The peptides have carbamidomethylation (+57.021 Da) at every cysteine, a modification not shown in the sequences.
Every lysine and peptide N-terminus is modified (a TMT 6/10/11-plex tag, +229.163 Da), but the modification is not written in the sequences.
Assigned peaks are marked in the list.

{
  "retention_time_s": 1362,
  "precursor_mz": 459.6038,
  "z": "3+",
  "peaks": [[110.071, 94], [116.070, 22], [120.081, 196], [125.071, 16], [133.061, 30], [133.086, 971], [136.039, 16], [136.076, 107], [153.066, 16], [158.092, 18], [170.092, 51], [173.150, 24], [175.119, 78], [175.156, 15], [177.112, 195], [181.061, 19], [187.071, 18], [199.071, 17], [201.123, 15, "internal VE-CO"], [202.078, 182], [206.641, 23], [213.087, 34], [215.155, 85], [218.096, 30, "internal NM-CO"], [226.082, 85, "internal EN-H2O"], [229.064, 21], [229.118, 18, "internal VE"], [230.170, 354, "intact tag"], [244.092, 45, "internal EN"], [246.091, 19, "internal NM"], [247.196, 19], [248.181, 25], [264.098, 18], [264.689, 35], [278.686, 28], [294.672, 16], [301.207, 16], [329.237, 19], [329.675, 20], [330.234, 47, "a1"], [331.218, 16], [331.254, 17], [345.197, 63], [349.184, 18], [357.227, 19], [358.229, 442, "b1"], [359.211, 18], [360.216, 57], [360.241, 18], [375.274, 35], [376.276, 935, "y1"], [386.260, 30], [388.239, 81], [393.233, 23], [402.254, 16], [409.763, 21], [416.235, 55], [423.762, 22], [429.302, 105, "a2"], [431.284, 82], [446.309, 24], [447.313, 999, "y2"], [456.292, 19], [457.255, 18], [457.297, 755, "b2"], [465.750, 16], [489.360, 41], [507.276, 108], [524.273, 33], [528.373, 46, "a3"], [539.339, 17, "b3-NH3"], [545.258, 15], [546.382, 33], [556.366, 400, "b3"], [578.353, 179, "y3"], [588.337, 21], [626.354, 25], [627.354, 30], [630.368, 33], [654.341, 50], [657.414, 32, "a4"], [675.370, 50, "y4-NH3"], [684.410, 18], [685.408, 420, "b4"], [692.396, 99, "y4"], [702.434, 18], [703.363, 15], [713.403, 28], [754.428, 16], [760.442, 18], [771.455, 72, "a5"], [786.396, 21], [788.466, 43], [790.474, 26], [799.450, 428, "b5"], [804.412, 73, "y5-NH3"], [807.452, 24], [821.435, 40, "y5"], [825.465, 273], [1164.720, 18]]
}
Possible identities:
  QVVENMAK (confidence 0.99)
Modifications: only the fixed ones | Molecular formula: C54[13C]8H107N13[15N]2O17S | Calculated mass: 1375.7899 Da | Share of listed intensity explained: 59% | Bonds covered: 7 of 7 | Observed mass: 1375.790 Da

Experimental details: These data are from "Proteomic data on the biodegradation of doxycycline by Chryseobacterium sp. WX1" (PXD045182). organism=Chryseobacterium sp. P567. Conditions of this sample: strain: WX1; material: cells; time: 24 h; medium: doxycycline degradation medium. Protease: trypsin. Measured on Orbitrap Exploris 480 (HCD).